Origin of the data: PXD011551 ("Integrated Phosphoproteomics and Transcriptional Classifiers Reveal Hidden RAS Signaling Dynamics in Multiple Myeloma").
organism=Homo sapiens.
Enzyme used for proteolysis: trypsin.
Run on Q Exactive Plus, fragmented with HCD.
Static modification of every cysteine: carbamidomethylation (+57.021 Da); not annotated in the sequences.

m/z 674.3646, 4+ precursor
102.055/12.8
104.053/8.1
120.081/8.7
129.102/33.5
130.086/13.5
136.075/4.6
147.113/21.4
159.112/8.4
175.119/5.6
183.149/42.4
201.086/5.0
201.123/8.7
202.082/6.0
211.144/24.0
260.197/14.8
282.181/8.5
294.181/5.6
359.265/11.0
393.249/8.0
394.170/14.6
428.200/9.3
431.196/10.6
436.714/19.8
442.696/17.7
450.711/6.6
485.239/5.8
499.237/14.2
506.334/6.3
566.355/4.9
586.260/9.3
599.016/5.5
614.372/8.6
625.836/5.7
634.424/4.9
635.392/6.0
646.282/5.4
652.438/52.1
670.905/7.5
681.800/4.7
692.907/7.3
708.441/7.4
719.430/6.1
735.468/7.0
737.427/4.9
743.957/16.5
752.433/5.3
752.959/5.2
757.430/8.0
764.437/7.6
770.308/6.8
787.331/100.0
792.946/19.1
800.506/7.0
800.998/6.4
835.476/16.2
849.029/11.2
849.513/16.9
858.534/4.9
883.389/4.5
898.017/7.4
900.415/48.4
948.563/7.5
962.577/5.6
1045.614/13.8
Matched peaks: {"imm E": 102.055, "y1-H2O+": 129.102, "y1-NH3+": 130.086, "y1+": 147.113, "internal-LP-CO": 183.149, "internal-AE": 201.086, "b2+": 202.082, "internal-LP": 211.144, "y2+": 260.197, "internal-PLA": 282.181, "internal-PPV": 294.181, "y3+": 359.265, "internal-PPVV": 393.249, "b7++": 394.170, "b8++": 450.711, "b9++": 499.237, "internal-PPVVI": 506.334, "y16+++": 599.016, "y6+": 652.438, "y12++": 692.907, "y13-H3PO4++": 708.441, "y7-H3PO4+": 735.468, "y14-H3PO4++": 743.957, "y13++": 757.430, "b7-NH3+": 770.308, "b7+": 787.331, "y14++": 792.946, "y15-H3PO4++": 800.506, "y16-H3PO4++": 849.029, "b8-NH3+": 883.389, "y16++": 898.017, "b8+": 900.415}
Suggested sequence: SNGREQDLPLAEAVRPKT(+79.97)PPVVIK (99%)
Calculated monoisotopic mass: 2693.4266 Da
Share of listed intensity explained: 68%
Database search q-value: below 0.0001
Taxon: Homo sapiens
Stretches of unproven order: S1-N2, G3-D7, A13-T18, P19-V21